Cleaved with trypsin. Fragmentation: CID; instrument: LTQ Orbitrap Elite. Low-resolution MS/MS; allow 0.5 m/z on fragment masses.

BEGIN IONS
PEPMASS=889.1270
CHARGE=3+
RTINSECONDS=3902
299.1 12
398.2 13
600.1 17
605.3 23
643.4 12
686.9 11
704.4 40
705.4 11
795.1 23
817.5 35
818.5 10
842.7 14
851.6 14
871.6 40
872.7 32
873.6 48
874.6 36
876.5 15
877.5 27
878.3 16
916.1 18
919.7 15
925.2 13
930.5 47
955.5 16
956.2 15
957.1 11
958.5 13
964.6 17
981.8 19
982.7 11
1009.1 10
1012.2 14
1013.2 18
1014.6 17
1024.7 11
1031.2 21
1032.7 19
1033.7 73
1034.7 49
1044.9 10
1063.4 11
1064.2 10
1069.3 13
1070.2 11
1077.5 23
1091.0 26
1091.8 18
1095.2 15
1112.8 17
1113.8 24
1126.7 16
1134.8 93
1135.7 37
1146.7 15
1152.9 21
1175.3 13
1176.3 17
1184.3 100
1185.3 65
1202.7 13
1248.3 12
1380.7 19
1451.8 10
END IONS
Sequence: K[Acetyl]QVSDGVAHIHASFNNTIVTITDR (highly likely, 95%)
PTMs: acetylation on K1; Calculated monoisotopic mass: 2664.3620 Da; Error: -1.1 ppm; Intensity explained: 47%; Backbone bonds with an ion: 16 of 23; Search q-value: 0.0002; Precursor neutral mass: 2664.359 Da; Stretches of unproven order: G6-V7, A8-H9, N16-T17, T20-R24
Interpreted peaks: 605.3 is y5; 704.4 is y6; 817.5 is y7; 1032.7 is y9; 1146.7 is y10; 1380.7 is y12; 1451.8 is y13; 795.1 is y14^2+; 851.6 is y15^2+; 955.5 is y17^2+; 1033.7 is y19^2+; 1091.0 is y20^2+; 1134.8 is y21^2+; 1184.3 is y22^2+; 1248.3 is y23^2+; 299.1 is b2; 398.2 is b3; 964.6 is b9; 1077.5 is b10; 643.4 is b12^2+; 686.9 is b13^2+; 925.2 is b17^2+; 981.8 is b18^2+; 1031.2 is b19^2+; 916.1 is b17-H2O^2+; 705.4 is y6 isotope; 818.5 is y7 isotope